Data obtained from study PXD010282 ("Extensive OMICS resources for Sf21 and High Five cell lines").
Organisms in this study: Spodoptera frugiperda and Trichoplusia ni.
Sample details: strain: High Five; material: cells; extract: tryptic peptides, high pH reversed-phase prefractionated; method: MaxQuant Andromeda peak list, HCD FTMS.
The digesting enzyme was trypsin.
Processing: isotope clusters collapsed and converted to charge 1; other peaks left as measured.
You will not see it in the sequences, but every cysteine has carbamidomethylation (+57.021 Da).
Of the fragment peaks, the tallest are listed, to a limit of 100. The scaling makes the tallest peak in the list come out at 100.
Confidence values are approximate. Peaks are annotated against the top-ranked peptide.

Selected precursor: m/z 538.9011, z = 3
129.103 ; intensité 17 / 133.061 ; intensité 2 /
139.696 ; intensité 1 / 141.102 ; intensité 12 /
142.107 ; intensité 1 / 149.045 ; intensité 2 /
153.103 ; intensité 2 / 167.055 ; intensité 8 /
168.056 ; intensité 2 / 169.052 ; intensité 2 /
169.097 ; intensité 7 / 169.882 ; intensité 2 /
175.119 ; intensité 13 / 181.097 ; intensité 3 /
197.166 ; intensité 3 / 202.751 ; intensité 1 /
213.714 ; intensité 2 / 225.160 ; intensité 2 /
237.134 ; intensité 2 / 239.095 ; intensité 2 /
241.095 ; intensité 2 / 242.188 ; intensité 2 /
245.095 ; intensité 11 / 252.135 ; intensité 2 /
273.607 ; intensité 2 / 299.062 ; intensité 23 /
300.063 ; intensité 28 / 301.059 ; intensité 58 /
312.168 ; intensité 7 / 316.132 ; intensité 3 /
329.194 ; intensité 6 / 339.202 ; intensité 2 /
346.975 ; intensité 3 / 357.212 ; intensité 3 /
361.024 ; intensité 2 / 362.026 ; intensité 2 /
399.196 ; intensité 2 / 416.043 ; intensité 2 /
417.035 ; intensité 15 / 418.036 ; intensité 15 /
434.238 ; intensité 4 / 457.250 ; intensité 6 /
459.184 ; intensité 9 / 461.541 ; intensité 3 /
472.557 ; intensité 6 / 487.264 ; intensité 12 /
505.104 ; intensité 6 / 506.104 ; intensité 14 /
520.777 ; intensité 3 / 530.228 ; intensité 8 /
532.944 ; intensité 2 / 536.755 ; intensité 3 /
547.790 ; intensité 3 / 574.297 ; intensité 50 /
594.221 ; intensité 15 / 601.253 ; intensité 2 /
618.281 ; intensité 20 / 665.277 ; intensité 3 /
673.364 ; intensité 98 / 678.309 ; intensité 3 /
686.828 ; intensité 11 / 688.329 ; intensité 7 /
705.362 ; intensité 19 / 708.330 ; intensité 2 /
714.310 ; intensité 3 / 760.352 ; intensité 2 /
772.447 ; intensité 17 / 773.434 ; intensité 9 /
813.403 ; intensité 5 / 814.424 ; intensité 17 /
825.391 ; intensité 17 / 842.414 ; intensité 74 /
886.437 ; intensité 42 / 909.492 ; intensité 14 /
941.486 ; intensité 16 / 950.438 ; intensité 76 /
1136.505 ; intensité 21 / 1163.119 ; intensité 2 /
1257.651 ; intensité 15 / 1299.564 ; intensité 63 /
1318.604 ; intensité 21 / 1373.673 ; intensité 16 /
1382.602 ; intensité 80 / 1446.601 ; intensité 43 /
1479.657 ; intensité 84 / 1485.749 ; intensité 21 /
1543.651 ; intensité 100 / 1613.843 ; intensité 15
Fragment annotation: 175.119 (y1), 950.438 (y7), 1136.505 (y9), 1299.564 (y10), 1446.601 (y11), 1543.651 (y12), 169.097 (b2), 316.132 (b3), 886.437 (y7-CH4SO), 1382.602 (y11-CH4SO), 1479.657 (y12-CH4SO), 252.135 (b3-CH4SO), 141.102 (a2), 594.221 (internal PM(+15.99)YAD), 142.107 (a2 isotope)
ID: APM(+15.99)YADERDLM(+15.99)DR (firm)
Mods: oxidation on M3 and oxidation on M11 | Precursor error: +0.0 ppm | Taxon: Trichoplusia ni | Observed mass: 1613.681 Da | Stretches of unproven order: A5-D6, E7-D12